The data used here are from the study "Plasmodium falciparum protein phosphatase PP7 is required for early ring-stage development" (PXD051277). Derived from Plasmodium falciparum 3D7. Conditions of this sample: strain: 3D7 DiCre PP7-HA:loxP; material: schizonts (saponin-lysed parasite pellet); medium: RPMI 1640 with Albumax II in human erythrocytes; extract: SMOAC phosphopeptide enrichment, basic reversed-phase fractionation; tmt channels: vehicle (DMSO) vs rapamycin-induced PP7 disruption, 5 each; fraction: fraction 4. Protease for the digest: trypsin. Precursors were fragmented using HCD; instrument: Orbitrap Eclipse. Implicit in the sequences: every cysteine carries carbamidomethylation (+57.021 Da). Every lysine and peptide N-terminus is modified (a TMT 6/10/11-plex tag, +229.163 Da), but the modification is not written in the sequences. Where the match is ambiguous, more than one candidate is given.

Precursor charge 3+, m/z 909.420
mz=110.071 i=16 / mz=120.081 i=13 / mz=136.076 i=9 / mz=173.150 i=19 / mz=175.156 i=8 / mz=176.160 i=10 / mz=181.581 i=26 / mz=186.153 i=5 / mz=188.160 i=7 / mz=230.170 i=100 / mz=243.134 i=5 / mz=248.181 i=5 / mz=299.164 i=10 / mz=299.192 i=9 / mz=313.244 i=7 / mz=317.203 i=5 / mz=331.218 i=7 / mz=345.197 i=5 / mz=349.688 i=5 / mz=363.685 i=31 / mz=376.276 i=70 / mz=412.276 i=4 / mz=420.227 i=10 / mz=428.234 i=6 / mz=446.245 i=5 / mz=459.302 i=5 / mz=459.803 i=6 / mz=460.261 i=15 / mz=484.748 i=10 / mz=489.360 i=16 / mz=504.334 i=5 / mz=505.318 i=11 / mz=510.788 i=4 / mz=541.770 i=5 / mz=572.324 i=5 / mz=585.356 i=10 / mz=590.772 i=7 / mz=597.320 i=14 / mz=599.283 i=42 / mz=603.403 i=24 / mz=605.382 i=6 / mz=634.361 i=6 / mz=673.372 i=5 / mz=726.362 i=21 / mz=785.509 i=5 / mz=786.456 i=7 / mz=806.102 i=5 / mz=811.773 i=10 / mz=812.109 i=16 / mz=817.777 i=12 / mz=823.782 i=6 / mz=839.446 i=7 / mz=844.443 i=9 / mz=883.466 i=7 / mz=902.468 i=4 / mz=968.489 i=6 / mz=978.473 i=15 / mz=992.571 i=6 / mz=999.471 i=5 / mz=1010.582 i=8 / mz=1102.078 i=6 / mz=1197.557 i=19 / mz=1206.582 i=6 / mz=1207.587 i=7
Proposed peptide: QNIYDDVEIFES[Phospho]DDETQK
Assignment confidence: 85%
Calculated monoisotopic mass: 2725.2413 Da; Share of listed intensity explained: 31%; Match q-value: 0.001; Source protein: NAA35-like N-terminal domain-containing protein (PF3D7_0911400, Q8I338); Species: Plasmodium falciparum; Measured neutral mass: 2725.238 Da
Fragment assignments:
376.28: y1
504.33: y2
605.38: y3
585.36: b3
978.47: b6
1206.58: b8
120.08: imm. F
136.08: imm. Y
230.17: whole tag
1207.59: b8 isotope